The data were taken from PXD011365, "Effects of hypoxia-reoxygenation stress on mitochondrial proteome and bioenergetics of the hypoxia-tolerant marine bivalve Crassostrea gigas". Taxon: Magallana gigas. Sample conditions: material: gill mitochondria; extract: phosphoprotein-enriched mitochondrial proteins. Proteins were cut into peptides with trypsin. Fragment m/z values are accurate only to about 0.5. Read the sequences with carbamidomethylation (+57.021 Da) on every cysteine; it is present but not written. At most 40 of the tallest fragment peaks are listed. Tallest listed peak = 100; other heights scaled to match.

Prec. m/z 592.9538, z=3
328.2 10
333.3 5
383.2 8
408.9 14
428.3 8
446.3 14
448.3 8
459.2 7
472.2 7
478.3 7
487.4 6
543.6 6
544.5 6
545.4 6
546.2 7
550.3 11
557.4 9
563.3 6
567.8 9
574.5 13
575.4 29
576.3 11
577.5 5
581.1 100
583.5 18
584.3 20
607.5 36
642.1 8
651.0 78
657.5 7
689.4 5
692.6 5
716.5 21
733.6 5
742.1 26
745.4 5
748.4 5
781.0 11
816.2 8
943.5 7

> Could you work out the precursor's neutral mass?
Using (m/z − 1.00728) × 3, the mass is 1775.840 Da.

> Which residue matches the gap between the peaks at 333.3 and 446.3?
Spacing 113.0 -> leucine or isoleucine (L/I), residue mass 113.1.

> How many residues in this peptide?
The peptide has 16 residues.

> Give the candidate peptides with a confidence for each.
ESEMSNRPTEAVIGEK, confident, 99%

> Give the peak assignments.
y3 333.3
y4 446.3
y7 745.4
y9 943.5
y11++ 607.5
y12++ 651.0
y13++ 716.5
y14++ 781.0
b10++ 581.1
y4-H2O 428.3
b3-H2O 328.2
b4-H2O 459.2
b5-H2O 546.2
y10++ or y15+++ 550.3
b15++ or b7-H2O 816.2